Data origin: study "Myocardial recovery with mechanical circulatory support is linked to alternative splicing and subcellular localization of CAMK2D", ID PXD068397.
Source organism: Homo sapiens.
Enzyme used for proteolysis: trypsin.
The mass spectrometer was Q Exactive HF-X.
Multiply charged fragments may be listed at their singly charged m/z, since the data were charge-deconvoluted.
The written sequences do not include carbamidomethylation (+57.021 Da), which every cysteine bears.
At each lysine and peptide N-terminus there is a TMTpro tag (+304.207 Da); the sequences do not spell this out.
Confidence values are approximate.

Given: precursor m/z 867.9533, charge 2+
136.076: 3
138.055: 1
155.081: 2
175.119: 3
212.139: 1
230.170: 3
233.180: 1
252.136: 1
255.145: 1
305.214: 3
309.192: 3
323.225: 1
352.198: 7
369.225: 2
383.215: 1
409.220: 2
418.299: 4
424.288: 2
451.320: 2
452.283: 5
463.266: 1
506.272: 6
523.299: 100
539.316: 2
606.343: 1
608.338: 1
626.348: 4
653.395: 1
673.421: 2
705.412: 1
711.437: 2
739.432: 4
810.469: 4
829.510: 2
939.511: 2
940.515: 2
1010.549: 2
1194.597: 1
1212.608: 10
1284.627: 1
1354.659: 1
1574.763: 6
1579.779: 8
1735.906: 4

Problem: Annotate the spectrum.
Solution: 155.081 is internal PG, 175.119 is y1, 252.136 is internal PGP, 255.145 is y2-NH3, 305.214 is tag ion, 352.198 is y3-NH3, 369.225 is y3, 409.220 is y4-NH3, 424.288 is a1, 452.283 is b1, 506.272 is y5-NH3, 523.299 is y5, 539.316 is b2, 608.338 is b3-H2O, 626.348 is b3, 711.437 is a4, 739.432 is b4, 810.469 is b5, 939.511 is b6, 1010.549 is b7, 1194.597 is b9-H2O, 1212.608 is b9

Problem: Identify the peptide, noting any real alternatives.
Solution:
1. FSSLAEASDPGPPR, probability 0.99

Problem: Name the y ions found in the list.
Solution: y1, y3 and y5.

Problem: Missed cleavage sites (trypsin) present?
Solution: It has none.

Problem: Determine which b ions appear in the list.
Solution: b1, b2, b3, b4, b5, b6, b7 and b9.